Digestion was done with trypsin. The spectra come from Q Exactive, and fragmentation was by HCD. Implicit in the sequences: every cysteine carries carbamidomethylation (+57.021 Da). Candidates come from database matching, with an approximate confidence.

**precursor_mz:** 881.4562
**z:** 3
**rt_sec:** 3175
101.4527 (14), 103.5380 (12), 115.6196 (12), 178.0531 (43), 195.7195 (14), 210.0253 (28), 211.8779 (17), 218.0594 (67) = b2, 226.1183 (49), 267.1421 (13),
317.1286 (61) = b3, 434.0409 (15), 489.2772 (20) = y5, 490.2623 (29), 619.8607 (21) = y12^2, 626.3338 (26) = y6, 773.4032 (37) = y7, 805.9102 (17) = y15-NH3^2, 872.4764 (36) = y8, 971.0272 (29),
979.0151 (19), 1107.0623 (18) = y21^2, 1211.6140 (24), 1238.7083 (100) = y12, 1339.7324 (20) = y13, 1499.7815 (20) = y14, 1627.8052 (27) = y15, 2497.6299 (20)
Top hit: GCVISGLTQVQCTPGLVVFHSGVAR
Assignment confidence: fairly confident, 90%
Calculated monoisotopic mass: 2641.3469 Da | Share of listed intensity explained: 58% | Observed mass: 2641.347 Da | Residues the ladder does not order: G1-C2, S5-V10, P14-V17, S21-R25